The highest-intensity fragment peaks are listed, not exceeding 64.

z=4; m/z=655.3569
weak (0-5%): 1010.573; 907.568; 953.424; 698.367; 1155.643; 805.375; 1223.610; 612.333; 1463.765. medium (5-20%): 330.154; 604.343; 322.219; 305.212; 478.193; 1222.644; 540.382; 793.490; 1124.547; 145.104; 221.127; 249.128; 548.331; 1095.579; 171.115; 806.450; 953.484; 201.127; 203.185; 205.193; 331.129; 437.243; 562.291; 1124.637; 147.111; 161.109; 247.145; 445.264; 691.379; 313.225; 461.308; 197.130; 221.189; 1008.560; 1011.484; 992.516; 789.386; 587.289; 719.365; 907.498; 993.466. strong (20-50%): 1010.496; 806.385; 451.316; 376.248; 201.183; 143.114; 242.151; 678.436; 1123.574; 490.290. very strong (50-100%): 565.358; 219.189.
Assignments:
451.316 y_1 +K(+304.21)
565.358 y_2 +N
678.436 y_3 +I
907.498 y_5 +ND
1008.560 y_6 +T
1155.643 y_7 +F
376.248 b_1 +(+304.21)-A
490.290 b_2 +N
604.343 b_3 +N
691.379 b_4 +S
806.385 b_5 +D
1010.496 b_7 +FG
1123.574 b_8 +L
1222.644 b_9 +V
1463.765 b_12 +AAV
548.331 y_2-17
445.264 y_5-18(2+)
993.466 b_7-17
242.151 internal-VAA
247.145 internal-VF
478.193 internal-FTND
305.212 cleaved tag
Match: (+304.21)-ANNSDFGLVAAVFTNDINK(+304.21) (near certain, 99%)
Chemical formula: C102[13C]14H184N30[15N]2O36
Monoisotopic mass: 2617.3961 Da
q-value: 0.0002
Protein's organism: Homo sapiens
Observed mass: 2617.398 Da
Order not fixed by the main ion series: F6-G7, A10-V12, N15-D16

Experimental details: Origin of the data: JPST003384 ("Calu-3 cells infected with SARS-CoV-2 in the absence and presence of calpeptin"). The sample was sourced from Homo sapiens. Experimental condition: strain: Calu-3; material: cells. Digest: trypsin. Spectrometer: TripleTOF 5600.